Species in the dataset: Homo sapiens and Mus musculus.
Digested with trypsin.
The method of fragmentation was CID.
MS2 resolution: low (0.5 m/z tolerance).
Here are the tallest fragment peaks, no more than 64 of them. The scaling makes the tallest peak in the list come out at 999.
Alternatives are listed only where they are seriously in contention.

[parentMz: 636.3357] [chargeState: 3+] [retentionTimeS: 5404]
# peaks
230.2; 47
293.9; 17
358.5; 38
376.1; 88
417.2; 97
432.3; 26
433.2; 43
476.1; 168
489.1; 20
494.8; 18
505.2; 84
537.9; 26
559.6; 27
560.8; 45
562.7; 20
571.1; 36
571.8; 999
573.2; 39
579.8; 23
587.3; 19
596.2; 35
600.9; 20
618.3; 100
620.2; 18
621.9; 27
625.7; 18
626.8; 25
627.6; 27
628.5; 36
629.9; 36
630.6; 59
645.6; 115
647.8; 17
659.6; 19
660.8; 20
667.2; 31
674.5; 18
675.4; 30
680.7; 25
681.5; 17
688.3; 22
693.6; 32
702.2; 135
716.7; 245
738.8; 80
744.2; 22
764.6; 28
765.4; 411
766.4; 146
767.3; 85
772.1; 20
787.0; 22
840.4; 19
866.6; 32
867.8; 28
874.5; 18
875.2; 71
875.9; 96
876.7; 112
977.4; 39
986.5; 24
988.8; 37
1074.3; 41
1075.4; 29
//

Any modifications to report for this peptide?
Yes, it carries a TMT 6/10/11-plex tag on the N-terminus, a TMT 6/10/11-plex tag on K3 and carbamidomethylation on C11.

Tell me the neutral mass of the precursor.
1905.985 Da. Working: subtract the proton mass 1.00728 from the m/z, then multiply by 3.

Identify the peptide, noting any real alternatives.
* (tmt)-MDK(tmt)PPDFPVSC(cam)R, probability 0.99

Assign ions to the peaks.
417.2: b3(2+), 476.1: b2, 537.9: y9(2+), 571.8: b6(2+), 618.3: y5, 645.6: b7(2+), 716.7: y10(2+), 765.4: y6, 766.4: y6 iso1, 787.0: b10(2+), 977.4: y8, 1074.3: y9, 1075.4: y9 iso1

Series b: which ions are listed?
b2, b3, b6, b7 and b10.

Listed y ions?
y5, y6, y8, y9 and y10.